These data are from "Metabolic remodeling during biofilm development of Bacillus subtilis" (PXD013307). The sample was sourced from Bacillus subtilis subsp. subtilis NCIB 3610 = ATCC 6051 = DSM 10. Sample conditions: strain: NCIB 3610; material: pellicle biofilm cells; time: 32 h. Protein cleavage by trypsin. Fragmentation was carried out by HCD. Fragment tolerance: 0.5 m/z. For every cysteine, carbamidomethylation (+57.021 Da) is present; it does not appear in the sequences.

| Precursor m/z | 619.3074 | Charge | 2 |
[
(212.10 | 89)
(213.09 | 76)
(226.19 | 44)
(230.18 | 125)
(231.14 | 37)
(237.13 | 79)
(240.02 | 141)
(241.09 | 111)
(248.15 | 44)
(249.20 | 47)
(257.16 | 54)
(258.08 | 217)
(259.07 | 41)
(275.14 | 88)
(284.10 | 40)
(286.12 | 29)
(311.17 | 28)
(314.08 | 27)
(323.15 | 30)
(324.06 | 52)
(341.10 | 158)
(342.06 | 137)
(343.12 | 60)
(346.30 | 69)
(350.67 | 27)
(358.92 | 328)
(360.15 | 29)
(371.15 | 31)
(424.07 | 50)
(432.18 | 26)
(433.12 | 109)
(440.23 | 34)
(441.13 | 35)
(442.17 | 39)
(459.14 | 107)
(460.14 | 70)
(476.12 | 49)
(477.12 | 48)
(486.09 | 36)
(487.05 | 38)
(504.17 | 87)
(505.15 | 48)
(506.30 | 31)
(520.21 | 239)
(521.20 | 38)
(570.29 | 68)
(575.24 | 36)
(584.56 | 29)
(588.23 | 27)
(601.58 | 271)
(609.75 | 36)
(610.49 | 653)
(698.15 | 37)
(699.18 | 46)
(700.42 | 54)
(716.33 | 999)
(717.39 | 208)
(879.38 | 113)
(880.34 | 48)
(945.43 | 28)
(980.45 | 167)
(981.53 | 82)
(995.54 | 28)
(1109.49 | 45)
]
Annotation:
275.14: y2 +QK
433.12: y4 +SA
520.21: y5 +S
716.33: y7 +PV
879.38: y8 +Y
440.23: y8 2+
980.45: y9 +T
1109.49: y10 +E
258.08: b2 +QE
257.16: y2-H2O
240.02: b2-H2O
341.10: b3-H2O
504.17: b4-H2O
945.43: b9-H2O
230.18: a2
358.92: y7 2+ or b3
610.49: precursor-H2O 2+
521.20: y5 13C
717.39: y7 13C
880.34: y8 13C
981.53: y9 13C
Putative peptide: QETYPVSSAQK (99%)
Mods: none | Calculated mass: 1236.5986 Da | Explained intensity: 63% | Cleavages seen: 7 of 10 | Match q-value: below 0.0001